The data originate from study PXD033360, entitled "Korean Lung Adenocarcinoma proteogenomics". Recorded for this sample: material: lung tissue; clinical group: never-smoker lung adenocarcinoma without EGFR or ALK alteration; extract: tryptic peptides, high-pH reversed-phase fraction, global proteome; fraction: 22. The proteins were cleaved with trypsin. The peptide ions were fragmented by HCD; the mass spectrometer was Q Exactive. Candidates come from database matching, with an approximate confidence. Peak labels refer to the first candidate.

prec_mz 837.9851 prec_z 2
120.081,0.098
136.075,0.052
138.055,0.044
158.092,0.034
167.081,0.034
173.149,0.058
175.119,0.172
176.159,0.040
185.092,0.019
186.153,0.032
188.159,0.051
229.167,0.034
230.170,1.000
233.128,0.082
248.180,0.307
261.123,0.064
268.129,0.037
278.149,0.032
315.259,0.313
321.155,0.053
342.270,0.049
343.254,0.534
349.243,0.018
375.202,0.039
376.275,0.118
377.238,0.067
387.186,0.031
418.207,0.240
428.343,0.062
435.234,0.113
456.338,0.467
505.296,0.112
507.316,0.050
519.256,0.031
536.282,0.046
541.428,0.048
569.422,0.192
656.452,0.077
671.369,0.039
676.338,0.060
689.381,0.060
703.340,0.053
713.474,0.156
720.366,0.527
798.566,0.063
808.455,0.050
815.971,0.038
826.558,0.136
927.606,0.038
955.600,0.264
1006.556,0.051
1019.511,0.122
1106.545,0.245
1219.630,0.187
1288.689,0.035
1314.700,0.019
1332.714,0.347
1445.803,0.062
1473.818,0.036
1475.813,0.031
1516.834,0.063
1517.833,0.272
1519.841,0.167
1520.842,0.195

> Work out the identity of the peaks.
175.119 is y1, 435.234 is y3, 536.282 is y4, 720.366 is y6, 1019.511 is y9, 1106.545 is y10, 1219.630 is y11, 1332.714 is y12, 343.254 is b1, 456.338 is b2, 569.422 is b3, 656.452 is b4, 713.474 is b5, 826.558 is b6, 955.600 is b7, 158.092 is y1-17, 321.155 is y2-17, 418.207 is y3-17, 519.256 is y4-17, 703.340 is y6-17, 1314.700 is y12-18, 315.259 is a1, 428.343 is a2, 541.428 is a3, 798.566 is a6, 927.606 is a7, 167.081 is internal-PS-18, 185.092 is internal-PS, 233.128 is internal-PY-28, 261.123 is internal-PY, 387.186 is internal-SGLE, 136.075 is Imm-Y, 230.170 is cleaved tag

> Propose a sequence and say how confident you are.
- (tmt)-ILISGLEPSTPYR, probability 99%

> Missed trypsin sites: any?
Zero missed sites.